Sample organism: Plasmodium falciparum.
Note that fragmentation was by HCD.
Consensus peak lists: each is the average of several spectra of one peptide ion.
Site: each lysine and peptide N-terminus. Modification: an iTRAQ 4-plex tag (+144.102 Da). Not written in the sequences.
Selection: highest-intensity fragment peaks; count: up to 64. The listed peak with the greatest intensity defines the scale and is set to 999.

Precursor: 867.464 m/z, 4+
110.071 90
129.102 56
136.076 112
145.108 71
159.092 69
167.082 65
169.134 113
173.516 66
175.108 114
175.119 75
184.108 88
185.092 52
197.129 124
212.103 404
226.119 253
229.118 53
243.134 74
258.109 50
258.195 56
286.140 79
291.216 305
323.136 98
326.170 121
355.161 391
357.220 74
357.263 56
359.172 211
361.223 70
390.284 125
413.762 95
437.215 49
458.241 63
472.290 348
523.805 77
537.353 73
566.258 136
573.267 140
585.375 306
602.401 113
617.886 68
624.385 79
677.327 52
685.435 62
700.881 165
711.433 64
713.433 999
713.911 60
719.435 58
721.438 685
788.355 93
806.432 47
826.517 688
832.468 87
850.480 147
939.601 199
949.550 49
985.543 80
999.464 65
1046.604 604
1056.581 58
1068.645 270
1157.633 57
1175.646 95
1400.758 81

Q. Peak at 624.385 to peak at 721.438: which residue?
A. A gap of 97.053 fits proline (P), residue mass 97.053.

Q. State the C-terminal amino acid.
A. That is lysine (K).

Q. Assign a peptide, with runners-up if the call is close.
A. IVDLQIIEPNFVDSQPNPQEPVEPSFVK [99%]

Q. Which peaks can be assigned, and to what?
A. 713.433 [b5], 826.517 [b6], 721.438 [y5], 1046.604 [y8], 212.103 [internal PN], 355.161 [internal PQE], 472.290 [b3], 585.375 [b4], 291.216 [y1], 1068.645 [b8], 226.119 [internal QP], 359.172 [internal PNF], 939.601 [b7], 700.881 [y11^2+], 850.480 [y6], 573.267 [internal PNFVD], 566.258 [internal PNPQE], 390.284 [y2], 197.129 [internal PV], 326.170 [internal EPV], 169.134 [internal PV-CO], 1175.646 [y9], 184.108 [internal PN-CO], 832.468 [y6-H2O], 1400.758 [y11], 624.385 [y4], 523.805 [y8^2+], 243.134 [internal IE], 537.353 [y3], 145.108 [tag ion], 361.223 [y5^2+], 167.082 [internal PS-H2O], 458.241 [internal PNFV], 685.435 [a5], 1157.633 [y9-H2O], 357.263 [b2], 258.195 [b1], 229.118 [internal DL], 185.092 [internal PS], 258.109 [internal QE], 437.215 [internal QPNP], 949.550 [y7], 806.432 [y13^2+]

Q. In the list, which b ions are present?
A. b1, b2, b3, b4, b5, b6, b7 and b8.

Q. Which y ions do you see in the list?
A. y1, y2, y3, y4, y5, y6, y7, y8, y9, y11 and y13.